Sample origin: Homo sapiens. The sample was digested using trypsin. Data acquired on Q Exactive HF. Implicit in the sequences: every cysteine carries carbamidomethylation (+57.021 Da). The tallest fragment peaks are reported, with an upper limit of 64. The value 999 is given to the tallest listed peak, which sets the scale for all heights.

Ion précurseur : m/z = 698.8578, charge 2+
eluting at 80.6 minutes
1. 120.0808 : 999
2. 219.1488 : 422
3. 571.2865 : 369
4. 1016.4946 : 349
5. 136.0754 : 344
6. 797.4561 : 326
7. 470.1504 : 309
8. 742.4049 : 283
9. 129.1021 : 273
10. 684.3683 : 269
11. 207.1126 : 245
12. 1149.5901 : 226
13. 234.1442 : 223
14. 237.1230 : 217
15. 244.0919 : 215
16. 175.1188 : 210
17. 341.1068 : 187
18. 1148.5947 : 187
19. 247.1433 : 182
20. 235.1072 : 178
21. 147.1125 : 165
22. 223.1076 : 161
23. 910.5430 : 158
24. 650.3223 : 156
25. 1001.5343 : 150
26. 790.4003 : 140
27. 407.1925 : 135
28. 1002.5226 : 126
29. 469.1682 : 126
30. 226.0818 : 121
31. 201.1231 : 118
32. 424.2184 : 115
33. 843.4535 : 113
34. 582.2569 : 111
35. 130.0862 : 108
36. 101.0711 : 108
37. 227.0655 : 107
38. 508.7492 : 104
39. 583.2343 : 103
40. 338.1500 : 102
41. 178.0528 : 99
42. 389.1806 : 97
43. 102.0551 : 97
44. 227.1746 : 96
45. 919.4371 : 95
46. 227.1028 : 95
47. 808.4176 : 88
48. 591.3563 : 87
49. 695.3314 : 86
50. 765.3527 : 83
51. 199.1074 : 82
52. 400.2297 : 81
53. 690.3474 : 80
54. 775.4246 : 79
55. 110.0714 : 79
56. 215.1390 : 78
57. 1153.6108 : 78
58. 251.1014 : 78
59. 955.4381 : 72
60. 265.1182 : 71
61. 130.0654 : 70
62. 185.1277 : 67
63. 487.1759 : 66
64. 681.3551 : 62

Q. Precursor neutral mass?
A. The calculation (m/z − 1.00728) × 2 returns 1395.701 Da.

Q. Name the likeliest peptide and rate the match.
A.
  QDNEILIFW[+3.9949]SK, probability 90%

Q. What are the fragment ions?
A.
101.0711 → a1
102.0551 → immonium E
120.0808 → immonium F
129.1021 → y1-H2O
130.0862 → y1-NH3
147.1125 → y1
226.0818 → b2-H2O
227.0655 → b2-NH3
227.1746 → internal IL
234.1442 → y2
244.0919 → b2
338.1500 → internal FW[+3.9949]
341.1068 → b3-NH3
407.1925 → y3-NH3
424.2184 → y3
469.1682 → b4-H2O
470.1504 → b4-NH3
487.1759 → b4
571.2865 → y4
582.2569 → b5-H2O
583.2343 → b5-NH3
684.3683 → y5
690.3474 → p-NH3++
695.3314 → b6-H2O
797.4561 → y6
808.4176 → b7-H2O
910.5430 → y7
1153.6108 → y9

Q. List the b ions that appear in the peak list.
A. b2 and b4.

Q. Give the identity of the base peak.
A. The peak at m/z 120.0808 is immonium F: the immonium ion of phenylalanine.

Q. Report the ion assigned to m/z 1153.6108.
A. mz=1153.6108; ion=y9; description=the last 9 residues (NEILIFWSK), charge 1+

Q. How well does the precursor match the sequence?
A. Compared with the calculated m/z (698.8590), the error amounts to -1.7 ppm.